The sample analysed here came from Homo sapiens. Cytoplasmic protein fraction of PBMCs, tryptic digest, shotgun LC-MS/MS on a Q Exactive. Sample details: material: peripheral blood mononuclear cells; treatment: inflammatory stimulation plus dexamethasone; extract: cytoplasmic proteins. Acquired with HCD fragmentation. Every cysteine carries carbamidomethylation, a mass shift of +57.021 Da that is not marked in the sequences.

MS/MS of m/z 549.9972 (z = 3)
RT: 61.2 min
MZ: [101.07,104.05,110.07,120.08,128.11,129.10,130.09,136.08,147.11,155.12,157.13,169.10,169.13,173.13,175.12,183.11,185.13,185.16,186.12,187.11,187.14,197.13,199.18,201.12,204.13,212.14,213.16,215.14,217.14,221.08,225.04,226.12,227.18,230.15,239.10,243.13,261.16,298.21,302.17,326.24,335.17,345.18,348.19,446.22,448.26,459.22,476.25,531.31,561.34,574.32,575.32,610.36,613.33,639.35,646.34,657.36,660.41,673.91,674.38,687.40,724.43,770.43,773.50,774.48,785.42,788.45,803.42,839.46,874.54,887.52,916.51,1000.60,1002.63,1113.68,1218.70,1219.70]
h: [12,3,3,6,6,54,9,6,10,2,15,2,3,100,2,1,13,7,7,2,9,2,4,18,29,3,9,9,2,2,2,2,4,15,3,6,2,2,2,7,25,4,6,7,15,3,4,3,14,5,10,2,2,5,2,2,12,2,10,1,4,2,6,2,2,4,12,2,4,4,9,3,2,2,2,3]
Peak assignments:
147.11 y1 +K
204.13 y2 +G
335.17 y3 +M
448.26 y4 +L
561.34 y5 +L
660.41 y6 +V
773.50 y7 +L
874.54 y8 +T
1218.70 y11 +TDK
673.91 y12²⁺ +K
724.43 y13²⁺ +T
201.12 b2 +TV
302.17 b3 +T
531.31 b5 +KT
646.34 b6 +D
129.10 y1-H2O
130.09 y1-NH3
186.12 y2-H2O
187.11 y2-NH3
183.11 b2-H2O
173.13 a2
185.16 internal-LV-CO
187.14 internal-TL-CO
197.13 internal-TL-H2O
199.18 internal-LL-CO
212.14 internal-TK-H2O
213.16 internal-LV
215.14 internal-TL
227.18 internal-LL
230.15 internal-TK
326.24 internal-LVL
345.18 internal-KTD
446.22 internal-TKTD
104.05 imm(M)
1219.70 y11 isotope
Suggested sequence: TVTKTDKTLVLLMGK 99%
Error: +3.4 ppm | Cleavages seen: 13 of 14 | From protein: Profilin-1 (PFN1, P07737) | Taxon: Homo sapiens | Observed mass: 1646.970 Da | Stretches of unproven order: T1-V2